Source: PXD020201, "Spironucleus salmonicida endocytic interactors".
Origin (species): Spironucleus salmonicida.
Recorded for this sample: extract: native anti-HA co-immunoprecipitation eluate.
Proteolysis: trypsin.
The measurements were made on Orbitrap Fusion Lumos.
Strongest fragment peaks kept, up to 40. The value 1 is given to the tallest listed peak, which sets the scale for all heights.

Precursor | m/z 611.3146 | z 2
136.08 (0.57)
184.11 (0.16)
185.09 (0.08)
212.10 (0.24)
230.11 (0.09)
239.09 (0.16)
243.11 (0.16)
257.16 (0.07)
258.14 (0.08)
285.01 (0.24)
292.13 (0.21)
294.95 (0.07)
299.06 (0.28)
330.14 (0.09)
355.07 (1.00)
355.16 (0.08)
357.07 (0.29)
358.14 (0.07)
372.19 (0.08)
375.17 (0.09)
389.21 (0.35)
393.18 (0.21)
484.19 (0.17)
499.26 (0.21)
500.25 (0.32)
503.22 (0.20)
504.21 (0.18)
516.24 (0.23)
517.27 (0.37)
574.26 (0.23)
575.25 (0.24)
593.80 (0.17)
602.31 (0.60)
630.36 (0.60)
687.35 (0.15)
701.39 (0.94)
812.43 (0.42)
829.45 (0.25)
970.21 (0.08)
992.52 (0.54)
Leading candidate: QTYQAIQNQK
Reliability: high
Close rivals: none in contention
PTMs: none
Molecular formula: C52H84N16O18
Monoisotopic mass: 1220.6149 Da
Explained intensity: 70%
Bond coverage: 6 of 9
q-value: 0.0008
Source protein: Uncharacterized protein (SS50377_14922, V6LM99)
Residues whose order the peaks leave open: Q1-T2, N8-K10
What each peak is: 136.08 is immonium Y; 212.10 is b2-H2O; 230.11 is b2; 243.11 is internal QN; 257.16 is y2-H2O; 258.14 is y2-NH3; 292.13 is internal YQ; 372.19 is y3-NH3; 375.17 is b3-H2O; 389.21 is y3; 393.18 is b3; 499.26 is y4-H2O; 500.25 is y4-NH3; 503.22 is b4-H2O; 504.21 is b4-NH3; 517.27 is y4; 574.26 is b5-H2O; 575.25 is b5-NH3; 602.31 is prec-H2O^2; 630.36 is y5; 687.35 is b6-H2O; 701.39 is y6; 812.43 is y7-NH3; 829.45 is y7; 992.52 is y8